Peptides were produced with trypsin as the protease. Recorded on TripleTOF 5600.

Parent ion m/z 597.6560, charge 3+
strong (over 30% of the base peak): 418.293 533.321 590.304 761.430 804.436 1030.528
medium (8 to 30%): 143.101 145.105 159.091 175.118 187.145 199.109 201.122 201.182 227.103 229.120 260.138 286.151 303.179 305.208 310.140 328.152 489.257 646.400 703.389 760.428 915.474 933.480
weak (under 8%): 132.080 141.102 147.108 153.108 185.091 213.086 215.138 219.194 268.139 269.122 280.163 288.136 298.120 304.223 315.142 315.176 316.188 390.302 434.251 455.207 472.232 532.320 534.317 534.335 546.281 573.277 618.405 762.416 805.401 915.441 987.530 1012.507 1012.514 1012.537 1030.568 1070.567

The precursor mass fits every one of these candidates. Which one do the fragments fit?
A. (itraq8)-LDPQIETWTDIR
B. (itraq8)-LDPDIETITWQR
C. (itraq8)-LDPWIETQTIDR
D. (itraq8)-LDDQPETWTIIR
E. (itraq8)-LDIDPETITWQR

E
Counting the matched b and y ions gives 3 for A, 10 for B, 3 for C, 3 for D and 14 for E.

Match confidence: confident
Fragment assignments:
  533.321 b2
  761.430 b4
  804.436 y6
  590.304 y4
  418.293 b1
  1030.528 y8
  933.480 y7
  703.389 y5
  489.257 y3
  227.103 internal PE
  175.118 y1
  199.109 internal PE-CO
  286.151 y2-NH3
  915.474 y7-H2O
  159.091 Imm-W
  646.400 b3
  310.140 internal PET-H2O
  187.145 internal TI-CO
  201.122 internal DI-CO
  328.152 internal PET
  303.179 y2
  260.138 internal TW-CO
  229.120 internal DI
  472.232 y3-NH3
  288.136 internal TW
  987.530 b6
  390.302 a1
  215.138 internal TI
  618.405 a3
  213.086 internal DP
  1070.567 b7-H2O
  573.277 y9++
  185.091 internal DP-CO
  316.188 internal TIT
  1012.514 y8-H2O